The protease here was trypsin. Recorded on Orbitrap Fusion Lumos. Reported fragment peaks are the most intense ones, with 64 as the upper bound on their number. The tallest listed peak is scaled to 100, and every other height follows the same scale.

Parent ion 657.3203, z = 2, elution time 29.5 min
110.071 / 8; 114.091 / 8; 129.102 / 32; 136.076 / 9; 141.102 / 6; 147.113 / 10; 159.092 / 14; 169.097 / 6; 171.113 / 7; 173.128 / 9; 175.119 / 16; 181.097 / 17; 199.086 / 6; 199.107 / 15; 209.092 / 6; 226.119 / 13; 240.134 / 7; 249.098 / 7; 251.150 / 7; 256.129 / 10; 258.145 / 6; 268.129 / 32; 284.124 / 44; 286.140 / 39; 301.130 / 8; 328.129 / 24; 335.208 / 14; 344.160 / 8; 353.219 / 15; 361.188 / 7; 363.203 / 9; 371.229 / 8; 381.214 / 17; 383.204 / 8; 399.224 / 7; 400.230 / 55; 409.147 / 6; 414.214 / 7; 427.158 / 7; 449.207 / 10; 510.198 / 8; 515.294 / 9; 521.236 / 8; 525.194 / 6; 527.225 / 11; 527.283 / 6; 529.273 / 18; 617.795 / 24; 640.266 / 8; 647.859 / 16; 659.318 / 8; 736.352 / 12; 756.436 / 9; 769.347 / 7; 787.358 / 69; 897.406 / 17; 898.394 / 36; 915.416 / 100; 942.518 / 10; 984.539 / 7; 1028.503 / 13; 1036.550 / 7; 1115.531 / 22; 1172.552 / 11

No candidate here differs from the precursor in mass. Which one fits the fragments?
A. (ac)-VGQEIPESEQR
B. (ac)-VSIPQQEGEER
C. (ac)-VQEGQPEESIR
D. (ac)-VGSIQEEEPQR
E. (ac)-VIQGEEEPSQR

D, peptide (ac)-VGSIQEEEPQR. Per candidate, the matched b and y ions number 4 for A, 2 for B, 2 for C, 12 for D and 2 for E.

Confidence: very likely
Annotation: 915.416 -> y7, 787.358 -> y6, 400.230 -> y3, 286.140 -> b3, 898.394 -> y7-NH3, 268.129 -> b3-H2O, 1115.531 -> y9, 529.273 -> y4, 381.214 -> b4-H2O, 897.406 -> y7-H2O, 181.097 -> b2-H2O, 175.119 -> y1, 199.107 -> b2, 1028.503 -> y8, 226.119 -> internal PQ, 1172.552 -> y10, 449.207 -> y7-H2O(2+), 383.204 -> y3-NH3, 114.091 -> a1, 371.229 -> a4, 171.113 -> a2, 769.347 -> y6-H2O, 399.224 -> b4, 258.145 -> a3, 527.283 -> b5